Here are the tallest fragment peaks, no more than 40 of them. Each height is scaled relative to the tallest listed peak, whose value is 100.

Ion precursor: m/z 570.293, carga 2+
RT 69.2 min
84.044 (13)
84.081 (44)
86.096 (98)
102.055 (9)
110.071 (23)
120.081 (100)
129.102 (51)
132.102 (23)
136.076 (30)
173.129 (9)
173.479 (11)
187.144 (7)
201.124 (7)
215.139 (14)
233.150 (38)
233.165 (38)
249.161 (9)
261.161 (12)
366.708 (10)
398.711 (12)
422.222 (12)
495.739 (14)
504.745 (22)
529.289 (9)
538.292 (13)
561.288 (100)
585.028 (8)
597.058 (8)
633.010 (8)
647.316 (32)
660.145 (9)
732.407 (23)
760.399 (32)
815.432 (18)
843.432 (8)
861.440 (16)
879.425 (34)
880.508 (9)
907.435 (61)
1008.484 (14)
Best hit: FLDRDLM[+15.9949]TL
Conf.: 0.99
Chemical formula: C50H82N12O16S
Calculated mass: 1138.5692 Da
Observed mass: 1138.571 Da
Stretches of unproven order: F1-L2, D3-D5
Identified fragments: Imm-L/I (86.096), Imm-F (120.081), y1 (132.102), y2-H2O (215.139), y2 (233.150), a2 (233.165), b2 (261.161), b8-H2O++ (495.739), b8++ (504.745), precursor-CH4SO++ (538.292), precursor-H2O++ (561.288), b5 (647.316), a6 (732.407), b6 (760.399), y7-CH4SO (815.432), b7-CH4SO (843.432), y7 (879.425), b7 (907.435), b8 (1008.484)

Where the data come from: Sample origin: Homo sapiens. Experimental condition: run type: fraction series; strain: SK-N-MC expressing HLA-A*02:01; material: cells; health: Ewing sarcoma; treatment: interferon gamma; dose: 100 IU/mL; time: 24 h; extract: HLA class I peptides (bb7.2 immunoprecipitation); fraction: 9. The peptides were measured without protease digestion. Fragmentation: HCD; instrument: Orbitrap Fusion.